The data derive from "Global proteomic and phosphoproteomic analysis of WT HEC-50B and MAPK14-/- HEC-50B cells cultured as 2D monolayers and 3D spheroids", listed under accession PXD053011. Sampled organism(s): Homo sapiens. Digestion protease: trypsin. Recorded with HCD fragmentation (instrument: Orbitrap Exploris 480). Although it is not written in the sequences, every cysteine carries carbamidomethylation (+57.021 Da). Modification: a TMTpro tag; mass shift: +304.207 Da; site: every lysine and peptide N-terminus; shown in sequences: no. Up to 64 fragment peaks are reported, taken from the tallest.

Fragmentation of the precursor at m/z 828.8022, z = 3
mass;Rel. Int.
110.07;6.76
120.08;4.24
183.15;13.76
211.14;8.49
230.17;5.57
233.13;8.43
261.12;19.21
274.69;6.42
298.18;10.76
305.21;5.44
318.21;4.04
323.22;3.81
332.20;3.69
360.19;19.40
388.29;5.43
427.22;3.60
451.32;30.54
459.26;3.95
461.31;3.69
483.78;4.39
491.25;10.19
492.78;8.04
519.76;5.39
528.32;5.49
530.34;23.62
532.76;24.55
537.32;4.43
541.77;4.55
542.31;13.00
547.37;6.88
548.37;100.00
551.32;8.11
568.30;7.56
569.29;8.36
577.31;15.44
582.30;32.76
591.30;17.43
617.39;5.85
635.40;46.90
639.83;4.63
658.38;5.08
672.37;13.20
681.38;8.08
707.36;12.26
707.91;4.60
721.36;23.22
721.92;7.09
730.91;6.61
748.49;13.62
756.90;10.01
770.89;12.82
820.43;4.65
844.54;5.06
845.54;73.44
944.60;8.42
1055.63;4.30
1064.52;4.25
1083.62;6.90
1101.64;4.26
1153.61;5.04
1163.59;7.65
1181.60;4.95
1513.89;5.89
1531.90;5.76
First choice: RS(ph)PQQTVPYVVPLSPK
Probability correct: 99%
Calculated monoisotopic mass: 2483.3798 Da
Intensity explained: 78%
Bond coverage: 13 of 15
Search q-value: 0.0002
From protein: Sex comb on midleg-like protein 2 (SCML2, Q9UQR0)
Residues: 498-513
Species: Homo sapiens
Residues whose order the peaks leave open: S2-Q4
Labelled peaks:
| m/z | ion |
|---|---|
| 183.15 | int. PL-CO |
| 211.14 | int. PL |
| 233.13 | int. PY-CO |
| 261.12 | int. PY |
| 274.69 | y2++ |
| 298.18 | int. TVP |
| 305.21 | whole tag |
| 318.21 | y3++ |
| 360.19 | int. VPY |
| 427.22 | b4++ |
| 451.32 | y1 |
| 459.26 | int. VPYV |
| 461.31 | b1 |
| 491.25 | b5++ |
| 492.78 | b6-H3PO4++ |
| 530.34 | b2-H3PO4 |
| 532.76 | b6-H2O++ |
| 541.77 | b6++ |
| 542.31 | b7-H3PO4++ |
| 548.37 | y2 |
| 582.30 | b7-H2O++ |
| 591.30 | b7++ |
| 617.39 | y3-H2O |
| 635.40 | y3 |
| 639.83 | b8++ |
| 672.37 | b9-H3PO4++ |
| 721.36 | b9++ |
| 748.49 | y4 |
| 770.89 | b10++ |
| 820.43 | b11++ |
| 845.54 | y5 |
| 944.60 | y6 |
| 1064.52 | b6-H2O |
| 1083.62 | b7-H3PO4 |
| 1153.61 | a7 |
| 1163.59 | b7-H2O |
| 1181.60 | b7 |